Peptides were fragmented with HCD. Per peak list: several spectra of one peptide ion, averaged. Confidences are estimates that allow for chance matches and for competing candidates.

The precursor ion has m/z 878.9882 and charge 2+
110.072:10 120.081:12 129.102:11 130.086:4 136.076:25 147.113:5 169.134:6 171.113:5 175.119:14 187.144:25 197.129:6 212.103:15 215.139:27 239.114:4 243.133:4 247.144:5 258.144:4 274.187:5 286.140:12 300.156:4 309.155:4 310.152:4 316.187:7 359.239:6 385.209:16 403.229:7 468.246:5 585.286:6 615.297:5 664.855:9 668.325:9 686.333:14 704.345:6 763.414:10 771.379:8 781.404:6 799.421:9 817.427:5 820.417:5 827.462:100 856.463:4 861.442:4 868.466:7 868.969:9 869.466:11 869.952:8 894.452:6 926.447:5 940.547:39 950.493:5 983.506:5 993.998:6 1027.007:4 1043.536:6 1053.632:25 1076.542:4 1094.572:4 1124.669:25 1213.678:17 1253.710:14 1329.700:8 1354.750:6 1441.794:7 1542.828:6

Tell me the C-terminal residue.
Residue: arginine (R).

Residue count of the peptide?
16 amino acid residues.

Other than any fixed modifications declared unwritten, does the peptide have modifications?
Yes - deamidation on Q14.

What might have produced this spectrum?
TITSTEALLPVLDQ[Deamidated]VR (99%)

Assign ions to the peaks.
[(827.462, "y7"), (940.547, "y8"), (215.139, "b2"), (187.144, "a2"), (1124.669, "y10"), (1053.632, "y9"), (385.209, "b4-H2O"), (175.119, "y1"), (686.333, "b7-H2O"), (1253.710, "y11"), (763.414, "y14-NH3++"), (799.421, "b8-H2O"), (316.187, "b3"), (1441.794, "y13"), (1354.750, "b13"), (704.345, "b7"), (1542.828, "y14"), (197.129, "b2-H2O"), (615.297, "b6-H2O"), (274.187, "y2"), (817.427, "b8")]

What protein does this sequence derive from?
HTH-type transcriptional regulator KdgR (kdgR, P76268), residues 176 to 191.

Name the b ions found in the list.
b2, b3, b7, b8 and b13.

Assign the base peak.
The annotation at m/z 827.462 is y7, which stands for the last 7 residues (PVLDQVR), charge 1+.